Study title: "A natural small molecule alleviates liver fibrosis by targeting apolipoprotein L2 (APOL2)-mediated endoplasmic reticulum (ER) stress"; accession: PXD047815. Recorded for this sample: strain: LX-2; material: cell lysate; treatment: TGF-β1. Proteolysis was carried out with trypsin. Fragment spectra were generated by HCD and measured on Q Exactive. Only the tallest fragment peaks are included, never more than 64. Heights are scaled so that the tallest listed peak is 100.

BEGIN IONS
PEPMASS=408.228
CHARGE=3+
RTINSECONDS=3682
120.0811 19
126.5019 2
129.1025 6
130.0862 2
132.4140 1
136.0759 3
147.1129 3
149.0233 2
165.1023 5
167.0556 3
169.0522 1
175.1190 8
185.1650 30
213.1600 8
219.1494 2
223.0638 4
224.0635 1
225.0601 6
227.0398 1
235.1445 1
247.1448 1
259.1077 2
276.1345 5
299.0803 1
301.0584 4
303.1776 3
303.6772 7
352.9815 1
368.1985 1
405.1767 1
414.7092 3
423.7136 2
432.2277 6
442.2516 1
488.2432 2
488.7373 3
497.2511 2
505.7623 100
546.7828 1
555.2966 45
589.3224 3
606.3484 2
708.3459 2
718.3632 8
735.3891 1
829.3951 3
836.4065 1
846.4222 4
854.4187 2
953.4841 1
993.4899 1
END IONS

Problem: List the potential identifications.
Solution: IVFQEFRQR (very high)

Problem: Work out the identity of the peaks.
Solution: y1 at 175.1190; y2 at 303.1776; y4 at 606.3484; y4²⁺ at 303.6772; y5 at 735.3891; y5²⁺ at 368.1985; y6²⁺ at 432.2277; y7²⁺ at 505.7623; y8²⁺ at 555.2966; b2 at 213.1600; y3-NH3 at 442.2516; y4-NH3 at 589.3224; y5-NH3 at 718.3632; y6-NH3 at 846.4222; y6-NH3²⁺ at 423.7136; y7-NH3 at 993.4899; y7-NH3²⁺ at 497.2511; y8-NH3²⁺ at 546.7828; a2 at 185.1650; int VF-CO at 219.1494; int VF at 247.1448; int FQ at 276.1345; int FQE at 405.1767; imm F at 120.0811

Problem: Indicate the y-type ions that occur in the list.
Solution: y1, y2, y4, y5, y6, y7 and y8.

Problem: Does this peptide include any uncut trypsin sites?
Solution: 1 missed: after R7.

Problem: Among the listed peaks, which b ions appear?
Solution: b2.

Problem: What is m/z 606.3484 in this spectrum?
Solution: The peak at m/z 606.3484 belongs to y4, i.e. the last 4 residues (FRQR), charge 1+.